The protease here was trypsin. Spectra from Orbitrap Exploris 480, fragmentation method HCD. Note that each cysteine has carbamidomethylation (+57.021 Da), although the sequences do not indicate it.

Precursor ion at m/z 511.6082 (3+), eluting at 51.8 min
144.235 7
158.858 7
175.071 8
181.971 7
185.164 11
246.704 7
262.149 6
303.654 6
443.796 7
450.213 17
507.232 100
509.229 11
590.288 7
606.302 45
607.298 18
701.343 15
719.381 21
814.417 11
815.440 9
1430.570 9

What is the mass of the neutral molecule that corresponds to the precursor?
M = (m/z − 1.00728) × 3 = 1531.803 Da.

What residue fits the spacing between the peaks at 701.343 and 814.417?
Taking the difference yields 113.074, in agreement with leucine or isoleucine (L/I), residue mass 113.084.

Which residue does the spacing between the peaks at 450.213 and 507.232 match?
The two peaks differ by 57.019; this matches glycine (G), residue mass 57.021.

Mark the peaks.
  262.149 y2
  450.213 y4
  507.232 y5
  606.302 y6
  303.654 y6++
  719.381 y7
  175.071 b2
  701.343 b7
  814.417 b8
  815.440 y8-NH3

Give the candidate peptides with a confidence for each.
SSQIADVLLVGGMSR (99%)

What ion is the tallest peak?
mz=507.232; ion=y5; description=the last 5 residues (GGMSR), charge 1+

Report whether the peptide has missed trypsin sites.
Count: 0.

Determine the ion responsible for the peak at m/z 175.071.
The peak at m/z 175.071 belongs to b2, i.e. the first 2 residues (SS), charge 1+.